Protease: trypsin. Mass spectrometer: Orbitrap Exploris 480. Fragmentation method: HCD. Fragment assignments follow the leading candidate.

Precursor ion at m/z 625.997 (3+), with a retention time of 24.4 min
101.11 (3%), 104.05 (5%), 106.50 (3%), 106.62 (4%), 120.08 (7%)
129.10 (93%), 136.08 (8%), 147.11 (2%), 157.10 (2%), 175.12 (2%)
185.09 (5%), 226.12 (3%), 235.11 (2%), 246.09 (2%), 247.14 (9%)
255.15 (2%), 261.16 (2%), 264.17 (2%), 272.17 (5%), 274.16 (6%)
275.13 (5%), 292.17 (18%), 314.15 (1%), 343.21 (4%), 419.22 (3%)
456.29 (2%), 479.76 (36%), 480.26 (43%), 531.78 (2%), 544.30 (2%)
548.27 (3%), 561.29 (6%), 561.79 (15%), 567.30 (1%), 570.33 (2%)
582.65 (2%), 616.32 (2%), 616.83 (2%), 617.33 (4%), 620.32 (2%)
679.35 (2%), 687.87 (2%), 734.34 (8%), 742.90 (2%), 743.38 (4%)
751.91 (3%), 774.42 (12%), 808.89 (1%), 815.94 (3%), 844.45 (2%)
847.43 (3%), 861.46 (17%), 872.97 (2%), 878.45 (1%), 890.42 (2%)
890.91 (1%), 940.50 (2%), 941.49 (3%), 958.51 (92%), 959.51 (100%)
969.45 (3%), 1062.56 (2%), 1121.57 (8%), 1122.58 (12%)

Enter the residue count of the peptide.
Peptide length = 16 residues.

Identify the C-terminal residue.
Residue: lysine (K).

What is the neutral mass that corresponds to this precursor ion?
1874.969 Da, where the mass equals 3 times (m/z − 1.00728).

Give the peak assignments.
147.11: y1
261.16: y2
419.22: y4
548.27: y5
734.34: y6
847.43: y7
1062.56: y9
531.78: y9++
567.30: y10++
687.87: y12++
751.91: y13++
815.94: y14++
544.30: y14+++
872.97: y15++
246.09: b2
743.38: b6
129.10: y1-H2O
958.51: y8-NH3
479.76: y8-NH3++
679.35: y12-NH3++
742.90: y13-H2O++
620.32: parent-NH3+++
101.11: imm K
104.05: imm M
480.26: y8-NH3++ isotope
959.51: y8-NH3 isotope

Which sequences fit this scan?
MNKQQLASKIWESANK (0.99)
Probable co-eluting peptide: KYPSFGNLAPR (2+), giving y1 175.12, y2 272.17, b2 292.17, y3 343.21, y4 456.29, y5 570.33, y7 774.42, y8 861.46, y10 1121.57